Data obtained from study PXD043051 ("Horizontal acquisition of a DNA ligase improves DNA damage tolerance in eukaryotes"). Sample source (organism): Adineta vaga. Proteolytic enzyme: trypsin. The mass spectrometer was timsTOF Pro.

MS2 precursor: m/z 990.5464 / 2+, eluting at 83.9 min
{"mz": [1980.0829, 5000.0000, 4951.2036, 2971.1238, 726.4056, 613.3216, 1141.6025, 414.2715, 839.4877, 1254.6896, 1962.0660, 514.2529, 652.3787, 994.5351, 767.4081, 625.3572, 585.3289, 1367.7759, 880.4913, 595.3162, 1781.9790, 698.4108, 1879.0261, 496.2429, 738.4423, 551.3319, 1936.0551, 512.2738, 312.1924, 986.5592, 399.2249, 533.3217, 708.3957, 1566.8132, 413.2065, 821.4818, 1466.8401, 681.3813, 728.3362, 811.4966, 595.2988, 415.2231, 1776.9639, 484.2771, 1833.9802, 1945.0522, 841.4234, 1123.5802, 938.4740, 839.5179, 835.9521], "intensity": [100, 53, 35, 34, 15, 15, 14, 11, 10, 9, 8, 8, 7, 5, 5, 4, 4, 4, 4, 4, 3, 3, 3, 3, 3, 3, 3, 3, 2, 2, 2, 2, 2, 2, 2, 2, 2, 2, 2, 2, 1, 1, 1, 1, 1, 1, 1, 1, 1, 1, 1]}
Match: TPLSDVLIFNIDTHPLGK
ID confidence: very strong
Alternatives: none
Modifications: none; Mass error: +2.8 ppm; Backbone bonds with an ion: 16 of 17; Order not shown by the fragments: P15-L16
Peak assignments:
414.27  y4
551.33  y5
652.38  y6
767.41  y7
880.49  y8
994.54  y9
1141.60  y10
1254.69  y11
1367.78  y12
1466.84  y13
1781.98  y16
1879.03  y17
312.19  b3
399.22  b4
514.25  b5
613.32  b6
726.41  b7
839.49  b8
986.56  b9
1566.81  b14
1776.96  b16
1833.98  b17
496.24  b5-H2O
595.32  b6-H2O
708.40  b7-H2O
821.48  b8-H2O
585.33  a6
698.41  a7
811.50  a8
1980.08  prec
413.21  int(PLSD)
415.22  int(LSDV)
512.27  int(PLSDV)
625.36  int(PLSDVL)